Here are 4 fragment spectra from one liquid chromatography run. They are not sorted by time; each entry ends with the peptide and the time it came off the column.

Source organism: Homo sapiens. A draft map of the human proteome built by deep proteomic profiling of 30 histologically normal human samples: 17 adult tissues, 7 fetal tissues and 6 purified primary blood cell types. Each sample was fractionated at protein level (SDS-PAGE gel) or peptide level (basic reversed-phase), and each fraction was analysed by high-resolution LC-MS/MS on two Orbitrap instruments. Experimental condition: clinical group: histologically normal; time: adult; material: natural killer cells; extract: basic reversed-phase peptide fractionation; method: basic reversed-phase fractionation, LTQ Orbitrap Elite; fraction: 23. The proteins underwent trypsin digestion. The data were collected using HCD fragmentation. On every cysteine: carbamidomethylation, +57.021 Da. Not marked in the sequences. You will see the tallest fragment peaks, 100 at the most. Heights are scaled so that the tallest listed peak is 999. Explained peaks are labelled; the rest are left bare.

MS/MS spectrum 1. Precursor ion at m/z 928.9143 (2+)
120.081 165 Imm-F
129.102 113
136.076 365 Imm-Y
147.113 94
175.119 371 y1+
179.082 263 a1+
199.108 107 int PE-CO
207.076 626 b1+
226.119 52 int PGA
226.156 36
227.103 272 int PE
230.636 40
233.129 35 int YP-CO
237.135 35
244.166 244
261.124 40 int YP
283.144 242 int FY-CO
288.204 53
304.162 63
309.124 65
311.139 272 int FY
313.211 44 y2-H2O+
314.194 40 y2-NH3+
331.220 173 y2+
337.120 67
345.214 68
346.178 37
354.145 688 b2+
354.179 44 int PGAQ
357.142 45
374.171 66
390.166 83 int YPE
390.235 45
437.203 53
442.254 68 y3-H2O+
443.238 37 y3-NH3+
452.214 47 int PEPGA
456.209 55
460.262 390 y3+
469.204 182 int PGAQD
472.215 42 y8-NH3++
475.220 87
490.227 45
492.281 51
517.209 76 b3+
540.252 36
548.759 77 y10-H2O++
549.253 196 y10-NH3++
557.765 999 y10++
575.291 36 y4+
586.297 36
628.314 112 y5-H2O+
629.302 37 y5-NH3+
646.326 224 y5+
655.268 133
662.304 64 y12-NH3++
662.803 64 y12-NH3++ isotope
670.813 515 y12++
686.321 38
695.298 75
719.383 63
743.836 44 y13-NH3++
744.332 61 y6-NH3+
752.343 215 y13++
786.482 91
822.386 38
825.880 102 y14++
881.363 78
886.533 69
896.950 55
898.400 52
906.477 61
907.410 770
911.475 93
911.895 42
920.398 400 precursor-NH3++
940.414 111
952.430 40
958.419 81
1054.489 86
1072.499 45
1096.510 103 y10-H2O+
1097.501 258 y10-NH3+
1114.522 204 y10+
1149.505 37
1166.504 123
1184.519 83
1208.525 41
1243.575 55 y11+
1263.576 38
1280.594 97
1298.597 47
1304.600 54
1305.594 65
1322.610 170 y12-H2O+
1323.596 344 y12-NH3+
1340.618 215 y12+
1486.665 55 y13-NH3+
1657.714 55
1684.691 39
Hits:
* (carb)-YFYPEPGAQDADERR, very strong, 99%
Recorded at 42.2 min

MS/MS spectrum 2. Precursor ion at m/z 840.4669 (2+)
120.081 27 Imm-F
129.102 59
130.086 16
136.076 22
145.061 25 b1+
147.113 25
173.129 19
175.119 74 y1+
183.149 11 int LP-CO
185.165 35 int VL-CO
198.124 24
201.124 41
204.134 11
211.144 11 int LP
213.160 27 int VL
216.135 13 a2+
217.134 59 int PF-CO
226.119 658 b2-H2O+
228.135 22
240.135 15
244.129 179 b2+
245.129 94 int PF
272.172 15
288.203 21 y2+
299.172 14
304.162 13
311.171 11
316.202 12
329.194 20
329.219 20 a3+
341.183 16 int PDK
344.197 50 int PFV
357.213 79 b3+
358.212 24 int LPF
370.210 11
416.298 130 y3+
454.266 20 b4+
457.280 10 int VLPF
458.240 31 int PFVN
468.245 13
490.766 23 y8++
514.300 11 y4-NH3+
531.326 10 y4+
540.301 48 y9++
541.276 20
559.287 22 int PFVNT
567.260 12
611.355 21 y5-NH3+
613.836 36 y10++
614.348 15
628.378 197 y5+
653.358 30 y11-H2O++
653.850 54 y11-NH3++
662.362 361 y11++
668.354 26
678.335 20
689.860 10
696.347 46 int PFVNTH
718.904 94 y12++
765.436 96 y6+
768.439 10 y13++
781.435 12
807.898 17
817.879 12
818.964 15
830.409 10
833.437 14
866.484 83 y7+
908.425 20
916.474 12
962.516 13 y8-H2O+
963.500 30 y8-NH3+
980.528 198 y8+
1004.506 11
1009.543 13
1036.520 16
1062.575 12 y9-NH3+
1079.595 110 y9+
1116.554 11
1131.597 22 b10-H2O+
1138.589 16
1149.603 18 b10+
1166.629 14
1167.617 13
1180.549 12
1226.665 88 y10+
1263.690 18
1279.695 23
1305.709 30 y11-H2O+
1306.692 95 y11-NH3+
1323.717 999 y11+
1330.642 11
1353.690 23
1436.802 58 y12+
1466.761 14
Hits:
* (carb)-TVLPFVNTHPDKLR, very strong, 99%
Recorded at 46.8 min

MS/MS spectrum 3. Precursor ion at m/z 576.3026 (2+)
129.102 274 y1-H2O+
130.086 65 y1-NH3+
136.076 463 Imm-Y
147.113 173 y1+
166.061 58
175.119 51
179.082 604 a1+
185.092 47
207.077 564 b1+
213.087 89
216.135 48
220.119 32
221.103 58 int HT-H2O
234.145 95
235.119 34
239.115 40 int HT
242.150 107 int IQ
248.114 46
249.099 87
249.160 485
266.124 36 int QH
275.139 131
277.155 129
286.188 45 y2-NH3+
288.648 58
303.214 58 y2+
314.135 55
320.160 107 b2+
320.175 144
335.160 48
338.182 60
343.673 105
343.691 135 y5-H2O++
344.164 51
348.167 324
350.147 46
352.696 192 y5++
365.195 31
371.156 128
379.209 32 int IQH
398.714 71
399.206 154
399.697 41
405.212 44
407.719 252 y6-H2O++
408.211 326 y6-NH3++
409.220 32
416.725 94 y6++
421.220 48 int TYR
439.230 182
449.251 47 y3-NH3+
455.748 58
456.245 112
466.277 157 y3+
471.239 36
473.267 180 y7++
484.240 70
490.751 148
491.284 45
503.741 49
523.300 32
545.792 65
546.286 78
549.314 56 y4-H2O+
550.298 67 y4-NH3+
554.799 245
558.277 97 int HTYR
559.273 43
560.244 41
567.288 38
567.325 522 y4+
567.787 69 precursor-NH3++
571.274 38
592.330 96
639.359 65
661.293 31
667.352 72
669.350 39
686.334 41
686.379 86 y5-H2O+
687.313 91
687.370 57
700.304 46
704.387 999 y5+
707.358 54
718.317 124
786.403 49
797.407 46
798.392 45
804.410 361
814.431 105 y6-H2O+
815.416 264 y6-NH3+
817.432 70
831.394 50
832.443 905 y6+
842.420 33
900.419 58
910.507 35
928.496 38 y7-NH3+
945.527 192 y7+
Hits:
* (carb)-YIQHTYRK, very strong, 99%
Recorded at 18.1 min

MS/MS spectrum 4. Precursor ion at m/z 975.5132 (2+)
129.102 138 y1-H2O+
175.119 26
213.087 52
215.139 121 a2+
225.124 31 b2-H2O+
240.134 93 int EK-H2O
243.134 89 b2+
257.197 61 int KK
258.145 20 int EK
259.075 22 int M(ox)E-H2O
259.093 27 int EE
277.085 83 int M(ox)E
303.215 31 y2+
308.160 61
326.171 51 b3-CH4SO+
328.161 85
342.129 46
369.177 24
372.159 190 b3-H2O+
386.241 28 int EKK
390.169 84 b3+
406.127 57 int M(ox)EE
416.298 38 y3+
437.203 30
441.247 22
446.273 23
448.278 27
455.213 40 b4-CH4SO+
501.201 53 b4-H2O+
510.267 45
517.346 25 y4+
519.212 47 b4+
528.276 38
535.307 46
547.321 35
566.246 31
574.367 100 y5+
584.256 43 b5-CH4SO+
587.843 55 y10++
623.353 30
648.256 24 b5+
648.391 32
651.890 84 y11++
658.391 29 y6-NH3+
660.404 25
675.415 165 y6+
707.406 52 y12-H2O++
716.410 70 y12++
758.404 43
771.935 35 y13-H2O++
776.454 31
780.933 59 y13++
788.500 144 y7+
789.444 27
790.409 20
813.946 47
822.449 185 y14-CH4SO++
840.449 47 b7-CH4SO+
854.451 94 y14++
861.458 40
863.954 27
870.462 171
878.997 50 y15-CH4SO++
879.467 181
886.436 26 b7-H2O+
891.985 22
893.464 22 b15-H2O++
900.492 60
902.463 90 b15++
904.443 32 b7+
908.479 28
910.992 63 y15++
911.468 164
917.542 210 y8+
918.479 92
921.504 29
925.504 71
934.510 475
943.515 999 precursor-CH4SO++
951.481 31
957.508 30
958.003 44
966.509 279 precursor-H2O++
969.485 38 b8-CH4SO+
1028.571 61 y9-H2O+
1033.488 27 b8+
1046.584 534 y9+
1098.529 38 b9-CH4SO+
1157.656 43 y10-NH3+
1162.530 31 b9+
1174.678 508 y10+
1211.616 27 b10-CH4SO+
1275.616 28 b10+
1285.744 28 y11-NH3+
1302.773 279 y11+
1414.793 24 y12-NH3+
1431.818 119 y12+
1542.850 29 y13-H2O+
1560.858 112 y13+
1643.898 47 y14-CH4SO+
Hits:
* ELM(ox)EEKKEEITGTLRK, very strong, 99%
Recorded at 18.2 min